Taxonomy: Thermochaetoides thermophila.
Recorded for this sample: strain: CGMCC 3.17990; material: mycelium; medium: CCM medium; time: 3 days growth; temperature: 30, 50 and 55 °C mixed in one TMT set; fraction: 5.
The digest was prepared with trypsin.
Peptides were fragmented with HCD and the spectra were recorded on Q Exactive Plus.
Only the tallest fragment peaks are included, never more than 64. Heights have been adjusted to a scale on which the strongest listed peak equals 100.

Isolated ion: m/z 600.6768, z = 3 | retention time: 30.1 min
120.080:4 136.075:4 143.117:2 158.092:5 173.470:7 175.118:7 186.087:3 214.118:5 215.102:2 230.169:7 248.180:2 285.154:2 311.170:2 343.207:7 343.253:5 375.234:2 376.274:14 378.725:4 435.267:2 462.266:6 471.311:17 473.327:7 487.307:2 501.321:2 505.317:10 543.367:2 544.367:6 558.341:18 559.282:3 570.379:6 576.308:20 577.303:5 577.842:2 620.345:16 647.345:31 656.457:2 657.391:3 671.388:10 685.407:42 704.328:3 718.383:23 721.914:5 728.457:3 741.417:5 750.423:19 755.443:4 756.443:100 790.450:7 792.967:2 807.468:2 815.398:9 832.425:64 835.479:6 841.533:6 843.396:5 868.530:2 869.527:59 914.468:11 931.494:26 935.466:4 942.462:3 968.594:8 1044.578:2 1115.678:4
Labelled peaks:
m/z 158.092: y1-NH3
m/z 175.118: y1
m/z 186.087: internal-NA
m/z 214.118: internal-VN
m/z 215.102: internal-VD
m/z 230.169: whole tag
m/z 285.154: internal-VNA
m/z 343.253: b1
m/z 375.234: y3
m/z 462.266: y4
m/z 471.311: b2
m/z 559.282: y5-NH3
m/z 570.379: b3
m/z 576.308: y5
m/z 647.345: y6
m/z 685.407: b4
m/z 718.383: y7
m/z 756.443: b5
m/z 815.398: y8-NH3
m/z 832.425: y8
m/z 841.533: a6
m/z 869.527: b6
m/z 914.468: y9-NH3
m/z 931.494: y9
m/z 968.594: b7
m/z 1044.578: y10
Top candidate: [TMT6plex]-IQVDAIVNAANSSLR
Probability correct: 99%
Modified residues: a TMT 6/10/11-plex tag on the N-terminus; Monoisotopic mass: 1799.0104 Da; Precursor mass error: -1.0 ppm; Explained intensity: 69%; Protein's organism: Chaetomium thermophilum; Neutral mass: 1799.009 Da